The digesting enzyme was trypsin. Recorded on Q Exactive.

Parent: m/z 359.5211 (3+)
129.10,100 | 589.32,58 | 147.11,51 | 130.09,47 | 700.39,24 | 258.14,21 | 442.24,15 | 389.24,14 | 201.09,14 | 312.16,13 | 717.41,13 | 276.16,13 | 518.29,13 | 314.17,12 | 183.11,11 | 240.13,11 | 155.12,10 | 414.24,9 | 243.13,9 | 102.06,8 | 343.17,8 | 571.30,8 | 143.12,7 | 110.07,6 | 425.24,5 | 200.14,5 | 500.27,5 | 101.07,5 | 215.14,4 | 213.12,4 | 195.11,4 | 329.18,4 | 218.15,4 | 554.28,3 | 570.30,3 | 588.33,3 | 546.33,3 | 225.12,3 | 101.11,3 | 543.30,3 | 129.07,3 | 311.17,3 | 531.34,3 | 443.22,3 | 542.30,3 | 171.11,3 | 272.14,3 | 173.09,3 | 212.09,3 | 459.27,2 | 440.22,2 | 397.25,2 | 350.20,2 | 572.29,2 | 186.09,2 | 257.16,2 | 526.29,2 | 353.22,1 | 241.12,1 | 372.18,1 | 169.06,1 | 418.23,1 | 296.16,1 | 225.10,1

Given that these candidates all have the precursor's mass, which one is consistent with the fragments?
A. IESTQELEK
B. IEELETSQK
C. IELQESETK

(A)

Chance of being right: 0.98
Matched peaks: y1 +K = 147.11; y2 +E = 276.16; y3 +L = 389.24; y4 +E = 518.29; b2 +IE = 243.13; y1-H2O = 129.10; y1-NH3 = 130.09; y2-H2O = 258.14; y4-H2O = 500.27; b2-H2O = 225.12; b3-H2O = 312.16; a2 = 215.14; imm. Q = 101.07; imm. K = 101.11; imm. E = 102.06